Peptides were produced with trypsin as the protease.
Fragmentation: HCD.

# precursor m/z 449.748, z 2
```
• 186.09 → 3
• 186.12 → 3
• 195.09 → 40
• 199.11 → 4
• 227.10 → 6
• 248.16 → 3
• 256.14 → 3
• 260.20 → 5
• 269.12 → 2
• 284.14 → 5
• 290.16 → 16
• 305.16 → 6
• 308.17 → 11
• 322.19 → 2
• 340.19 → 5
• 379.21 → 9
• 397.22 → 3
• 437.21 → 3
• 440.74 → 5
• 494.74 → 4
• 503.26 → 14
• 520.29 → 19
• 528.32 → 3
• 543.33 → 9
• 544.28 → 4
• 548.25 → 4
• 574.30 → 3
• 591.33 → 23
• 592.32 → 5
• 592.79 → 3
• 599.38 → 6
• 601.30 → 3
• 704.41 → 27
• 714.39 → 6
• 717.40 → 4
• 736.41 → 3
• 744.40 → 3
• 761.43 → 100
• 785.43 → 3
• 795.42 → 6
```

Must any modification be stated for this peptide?
No.

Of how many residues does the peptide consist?
8 amino acid residues.

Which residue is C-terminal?
R = arginine.

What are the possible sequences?
HGLAPTFR - 99%

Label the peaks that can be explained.
b2 at 195.09, int PT at 199.11, b3-H2O at 290.16, y2-NH3 at 305.16, b3 at 308.17, y2 at 322.19, b4 at 379.21, p-H2O^2 at 440.74, y4-NH3 at 503.26, y4 at 520.29, y5-NH3 at 574.30, y5 at 591.33, y6 at 704.41, y7-NH3 at 744.40, y7 at 761.43

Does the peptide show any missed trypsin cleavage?
No.

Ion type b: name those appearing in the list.
b2, b3 and b4.